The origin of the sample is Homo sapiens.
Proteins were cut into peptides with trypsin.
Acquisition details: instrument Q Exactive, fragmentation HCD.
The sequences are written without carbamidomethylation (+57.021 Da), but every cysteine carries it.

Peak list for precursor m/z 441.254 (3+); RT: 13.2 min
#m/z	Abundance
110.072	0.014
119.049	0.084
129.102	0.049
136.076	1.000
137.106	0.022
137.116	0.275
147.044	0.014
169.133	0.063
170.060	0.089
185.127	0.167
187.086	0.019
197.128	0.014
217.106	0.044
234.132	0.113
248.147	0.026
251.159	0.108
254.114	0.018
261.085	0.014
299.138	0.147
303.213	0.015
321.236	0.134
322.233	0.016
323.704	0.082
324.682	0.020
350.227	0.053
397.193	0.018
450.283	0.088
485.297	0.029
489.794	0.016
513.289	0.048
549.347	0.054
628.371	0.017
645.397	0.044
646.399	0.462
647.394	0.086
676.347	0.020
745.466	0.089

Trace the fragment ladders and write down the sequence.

From precursor m/z 441.254 and charge 3+, the neutral mass comes to 1320.740 Da.

y ladder from the C-terminus, baseline water + proton = 19.018:
y1 185.127: +166.109 = R(+10.01)
y2 321.236: +136.109 = K(+8.01)
y3 450.283: +129.047 = E
y4 549.347: +99.064 = V
y5 646.399: +97.052 = P
y6 745.466: +99.067 = V
Delta (MH+ - last y): 576.28 = unidentified residues

Partial sequence: [gap 576.28]VPVEK(+8.01)R(+10.01).

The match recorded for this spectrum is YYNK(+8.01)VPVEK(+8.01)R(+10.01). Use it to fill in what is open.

576.28 Da is YYNK(+8.01), whose residues add up to 576.279.
Its calculated mass is 1320.740 Da, and the precursor gives 1320.740.

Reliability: secure
Marked peaks: {"Y immonium": 136.076, "int(VP-28)": 169.133, "y1": 185.127, "int(VP)": 197.128, "int(NK(+8.01))": 251.159, "a2": 299.138, "y2": 321.236, "y5(2+)": 323.704, "int(NK(+8.01)V)": 350.227, "y3": 450.283, "int(YNK(+8.01)V)": 513.289, "y4": 549.347, "y5": 646.399, "b5": 676.347, "y6": 745.466}